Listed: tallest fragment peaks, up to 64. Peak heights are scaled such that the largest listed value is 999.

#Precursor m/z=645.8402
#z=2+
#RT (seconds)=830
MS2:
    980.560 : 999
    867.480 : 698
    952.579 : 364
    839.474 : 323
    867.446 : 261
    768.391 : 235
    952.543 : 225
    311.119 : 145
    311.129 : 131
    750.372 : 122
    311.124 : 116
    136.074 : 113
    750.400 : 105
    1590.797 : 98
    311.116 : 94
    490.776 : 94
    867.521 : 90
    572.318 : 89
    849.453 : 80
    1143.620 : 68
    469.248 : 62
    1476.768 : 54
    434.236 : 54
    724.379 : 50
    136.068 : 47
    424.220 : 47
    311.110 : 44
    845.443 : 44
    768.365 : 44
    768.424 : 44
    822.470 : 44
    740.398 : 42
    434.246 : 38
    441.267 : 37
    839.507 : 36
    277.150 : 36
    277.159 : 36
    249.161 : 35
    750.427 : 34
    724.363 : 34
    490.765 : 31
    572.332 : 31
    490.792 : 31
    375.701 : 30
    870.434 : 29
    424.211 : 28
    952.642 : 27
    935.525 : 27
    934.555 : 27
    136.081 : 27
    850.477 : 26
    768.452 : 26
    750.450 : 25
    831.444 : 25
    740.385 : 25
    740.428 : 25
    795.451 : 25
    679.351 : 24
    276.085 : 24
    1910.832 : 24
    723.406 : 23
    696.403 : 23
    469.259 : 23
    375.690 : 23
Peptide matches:
- RPGSAPTTVIYE (confidence 90%)
Elemental formula: C57H91N15O19 | Monoisotopic mass: 1289.6616 Da | Precursor error: +3.3 ppm | Share of listed intensity explained: 54% | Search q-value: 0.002 | Protein: Immunoglobulin lambda variable 6-57 (IGLV6-57, P01721) | Position in protein: 59-70 | Taxon: Homo sapiens | Residues whose order the peaks leave open: R1-A5, P6-T8
Explained peaks:
980.560 b10
867.480 b9
839.474 a9
768.391 b8
311.124 y2
136.074 Imm-Y
750.400 b8-H2O
490.776 b10++
572.318 b11++
849.453 b9-H2O
1143.620 b11
469.248 b5
434.236 b9++
740.398 a8
277.159 int IY
249.161 int IY-CO
375.701 b8-H2O++
424.211 y3

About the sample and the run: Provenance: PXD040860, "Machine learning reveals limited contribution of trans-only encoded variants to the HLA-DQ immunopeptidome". The sample is from Homo sapiens. Conditions of this sample: run type: fraction series; strain: IHW09093; material: HLA-homozygous B lymphoblastoid cells; medium: RPMI with 15% fetal bovine serum and sodium pyruvate; extract: HLA-DQ-bound peptides (SPVL3 antibody affinity eluate); fraction: RP-HPLC fraction 18. Was there a digestion step? No, the peptides were measured without protease treatment. Acquisition instrument: TripleTOF 5600.